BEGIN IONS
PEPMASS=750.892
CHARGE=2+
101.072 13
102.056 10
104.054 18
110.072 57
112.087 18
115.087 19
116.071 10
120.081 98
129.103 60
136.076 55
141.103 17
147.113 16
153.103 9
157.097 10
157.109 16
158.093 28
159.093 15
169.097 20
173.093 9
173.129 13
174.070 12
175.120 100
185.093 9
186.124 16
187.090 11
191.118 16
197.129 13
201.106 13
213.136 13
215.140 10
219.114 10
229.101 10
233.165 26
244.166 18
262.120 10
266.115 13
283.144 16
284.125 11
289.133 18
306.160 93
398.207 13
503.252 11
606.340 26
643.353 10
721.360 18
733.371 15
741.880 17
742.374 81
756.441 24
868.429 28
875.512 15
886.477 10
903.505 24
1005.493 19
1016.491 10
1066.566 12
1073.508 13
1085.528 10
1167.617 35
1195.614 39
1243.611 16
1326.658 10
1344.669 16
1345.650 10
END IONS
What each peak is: 175.120 [y1], 306.160 [y2], 1016.491 [y8], 1073.508 [y9], 1243.611 [y11], 1344.669 [y12], 643.353 [b7], 756.441 [b8], 903.505 [b9], 1066.566 [b10], 1195.614 [b11], 1326.658 [b12], 157.109 [y1-H2O], 158.093 [y1-NH3], 289.133 [y2-NH3], 886.477 [b9-NH3], 875.512 [a9], 1167.617 [a11], 741.880 [precursor-H2O^2], 742.374 [precursor-NH3^2], 102.056 [imm(E)], 104.054 [imm(M)], 112.087 [imm(R-NH3)], 120.081 [imm(F)], 136.076 [imm(Y)]
Peptide call: RTGLGSALFYEMR [90%]
PTMs: none | Chemical formula: C66H105N19O19S | Calculated monoisotopic mass: 1499.7555 Da | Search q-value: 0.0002 | Source protein: 3-isopropylmalate dehydratase (leu-2, Q7RZ87) | Position in protein: 575-587 | Residues whose order the peaks leave open: G3-L4, S6-A7

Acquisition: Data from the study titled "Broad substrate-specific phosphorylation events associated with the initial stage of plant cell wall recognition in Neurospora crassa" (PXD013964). This sample is of Neurospora crassa origin. The protein sample was treated with trypsin for digestion. Instrument = Q Exactive.